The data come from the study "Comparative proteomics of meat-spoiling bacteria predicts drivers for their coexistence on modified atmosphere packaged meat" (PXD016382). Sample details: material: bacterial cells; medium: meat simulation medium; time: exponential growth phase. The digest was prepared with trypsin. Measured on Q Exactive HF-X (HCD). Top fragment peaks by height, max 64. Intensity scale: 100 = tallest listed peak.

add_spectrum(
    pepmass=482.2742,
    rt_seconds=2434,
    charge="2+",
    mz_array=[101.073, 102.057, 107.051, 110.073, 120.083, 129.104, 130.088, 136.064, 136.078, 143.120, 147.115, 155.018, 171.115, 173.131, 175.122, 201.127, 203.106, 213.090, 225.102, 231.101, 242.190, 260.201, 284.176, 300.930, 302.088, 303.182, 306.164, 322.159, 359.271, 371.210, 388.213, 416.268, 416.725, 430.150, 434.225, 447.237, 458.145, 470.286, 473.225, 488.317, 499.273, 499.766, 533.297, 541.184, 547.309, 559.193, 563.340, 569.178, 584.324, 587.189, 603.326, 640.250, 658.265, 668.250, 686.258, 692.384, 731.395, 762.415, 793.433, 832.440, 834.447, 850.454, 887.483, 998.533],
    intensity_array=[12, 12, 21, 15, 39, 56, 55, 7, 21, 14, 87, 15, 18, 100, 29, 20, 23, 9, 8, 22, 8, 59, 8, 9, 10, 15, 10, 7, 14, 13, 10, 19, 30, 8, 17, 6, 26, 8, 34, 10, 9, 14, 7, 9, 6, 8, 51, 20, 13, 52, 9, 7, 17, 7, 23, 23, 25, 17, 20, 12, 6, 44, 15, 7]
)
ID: LGTEFIQR
ID confidence: firm, 99%
Other candidates: none close
Elemental formula: C43H70N12O13 | Monoisotopic mass: 962.5185 Da | Mass error: +15.9 ppm | Matched intensity: 26% | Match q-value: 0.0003 | Observed mass: 962.534 Da | Order not shown by the fragments: none
Labelled peaks: immonium Q at 101.073; immonium E at 102.057; immonium F at 120.083; a2 at 143.120; b2 at 171.115; y1 at 175.122; y2 at 303.182; y6-H2O^2+ at 388.213; y3 at 416.268; y7-H2O^2+ at 416.725; y4 at 563.340; y5 at 692.384; y6 at 793.433; y7-H2O at 832.440; y7 at 850.454
Likely interfering peptide: SLTEQGVFNVSHK/3 at m/z 482.59, with y1 at 147.115; b2 at 201.127; y2 at 284.176; y3 at 371.210; y5 at 584.324; y6 at 731.395; y8 at 887.483